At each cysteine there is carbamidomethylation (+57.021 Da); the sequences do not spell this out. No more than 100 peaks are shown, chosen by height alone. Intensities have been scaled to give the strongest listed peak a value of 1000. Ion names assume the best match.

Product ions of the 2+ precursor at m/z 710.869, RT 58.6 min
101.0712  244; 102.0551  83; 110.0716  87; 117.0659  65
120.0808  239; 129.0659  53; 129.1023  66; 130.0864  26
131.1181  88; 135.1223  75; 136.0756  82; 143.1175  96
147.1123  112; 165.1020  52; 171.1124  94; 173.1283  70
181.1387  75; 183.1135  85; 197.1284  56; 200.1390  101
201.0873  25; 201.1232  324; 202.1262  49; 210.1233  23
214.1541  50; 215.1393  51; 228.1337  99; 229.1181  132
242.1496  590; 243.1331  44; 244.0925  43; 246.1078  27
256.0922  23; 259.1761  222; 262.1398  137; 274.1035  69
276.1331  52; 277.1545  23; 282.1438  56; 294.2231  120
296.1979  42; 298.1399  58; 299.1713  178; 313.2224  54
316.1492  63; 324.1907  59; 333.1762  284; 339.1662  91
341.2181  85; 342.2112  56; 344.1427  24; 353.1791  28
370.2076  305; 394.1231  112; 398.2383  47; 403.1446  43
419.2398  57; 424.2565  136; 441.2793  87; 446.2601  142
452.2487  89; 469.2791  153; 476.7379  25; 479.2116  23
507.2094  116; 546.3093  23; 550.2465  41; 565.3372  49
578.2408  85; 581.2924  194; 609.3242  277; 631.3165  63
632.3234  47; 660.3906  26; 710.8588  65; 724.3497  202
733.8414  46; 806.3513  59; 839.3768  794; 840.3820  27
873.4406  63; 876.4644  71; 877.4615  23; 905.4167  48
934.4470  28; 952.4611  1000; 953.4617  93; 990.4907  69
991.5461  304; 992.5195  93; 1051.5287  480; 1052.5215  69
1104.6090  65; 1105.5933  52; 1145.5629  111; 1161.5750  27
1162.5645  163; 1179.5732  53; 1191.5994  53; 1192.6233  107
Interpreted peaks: 147.1123 y1 +K; 262.1398 y2 +D; 333.1762 y3 +A; 446.2601 y4 +L; 609.3242 y5 +Y; 724.3497 y6 +D; 839.3768 y7 +N[+0.9840]; 952.4611 y8 +L; 476.7379 y8++; 1051.5287 y9 +V; 129.0659 b2 +AG; 242.1496 b3 +L; 370.2076 b4 +Q; 469.2791 b5 +V; 129.1023 y1-H2O; 130.0864 y1-NH3; 316.1492 y3-NH3; 934.4470 y8-H2O; 1161.5750 y10-H2O; 1162.5645 y10-NH3; 581.2924 y10-H2O++; 353.1791 b4-NH3; 452.2487 b5-NH3; 565.3372 b6-NH3; 101.0712 a2; 214.1541 a3; 342.2112 a4; 441.2793 a5; 143.1175 internal-GL-CO; 171.1124 internal-GL; 200.1390 internal-QV-CO; 201.1232 internal-LN[+0.9840]-CO; 228.1337 internal-QV; 229.1181 internal-LN[+0.9840]; 277.1545 internal-YL; 299.1713 internal-GLQ; 341.2181 internal-LQV; 344.1427 internal-LN[+0.9840]D; 394.1231 internal-N[+0.9840]DY; 398.2383 internal-GLQV; 507.2094 internal-LN[+0.9840]DY; 136.0756 imm(Y); 202.1262 internal-LN[+0.9840]-CO 13C; 840.3820 y7 13C; 953.4617 y8 13C
Rank 1: AGLQVLN[+0.9840]DYLADK (prob. 0.99)
Molecular formula: C63H101N15O22
Intensity explained: 65%
Cleavages seen: 11 of 12
Species: Homo sapiens
Measured neutral mass: 1419.723 Da

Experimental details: Origin (species): Homo sapiens. The sample: strain: HCA2-hTert; material: primary fibroblasts; genotype: ATG7 knockout; treatment: heavy SILAC labeling (13C6 Arg, 13C6 Lys); time: 4 days of labeling; medium: SILAC MEM with 15% dialyzed FBS; setting: confluent quiescent culture. Fragmentation mode: HCD.